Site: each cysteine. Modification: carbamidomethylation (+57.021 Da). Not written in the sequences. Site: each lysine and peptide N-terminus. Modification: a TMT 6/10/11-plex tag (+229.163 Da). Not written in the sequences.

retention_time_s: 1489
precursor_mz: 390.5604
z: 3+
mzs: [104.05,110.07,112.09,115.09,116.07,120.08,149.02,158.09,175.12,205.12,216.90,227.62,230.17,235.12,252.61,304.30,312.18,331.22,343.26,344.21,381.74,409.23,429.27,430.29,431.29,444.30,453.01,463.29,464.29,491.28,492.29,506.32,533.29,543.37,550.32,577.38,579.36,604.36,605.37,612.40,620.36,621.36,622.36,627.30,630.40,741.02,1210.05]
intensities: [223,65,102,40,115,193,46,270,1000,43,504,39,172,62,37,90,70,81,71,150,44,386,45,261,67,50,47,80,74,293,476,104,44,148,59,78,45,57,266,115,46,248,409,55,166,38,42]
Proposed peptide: TVLSMPHR, probability 0.99
Modified residues: only the fixed ones | Chemical formula: C48[13C]4H89N14[15N]O13S | Calculated monoisotopic mass: 1168.6590 Da | Mass error: +0.4 ppm | Intensity explained: 45% | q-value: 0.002 | Protein: IQ motif and SEC7 domain-containing protein 3 (Iqsec3, Q76M68) | Order not fixed by the main ion series: none
Peaks accounted for:
immonium M	104.05
immonium H	110.07
immonium R-NH3	112.09
y1-NH3+	158.09
y1+	175.12
y3++	205.12
whole tag	230.17
internal PH	235.12
y2+	312.18
b1+	331.22
y3+	409.23
b2+	430.29
b3+	543.37
b4-H2O+	612.40
y5+	627.30
b4+	630.40

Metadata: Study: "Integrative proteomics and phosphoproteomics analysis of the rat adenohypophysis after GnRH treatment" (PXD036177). Sampled organism(s): Rattus norvegicus. Experimental condition: material: adenohypophysis; multiplexed conditions: negative control and GnRH (gonadorelin) treated. The sample was digested using trypsin. Instrument = Q Exactive HF; fragmentation = HCD.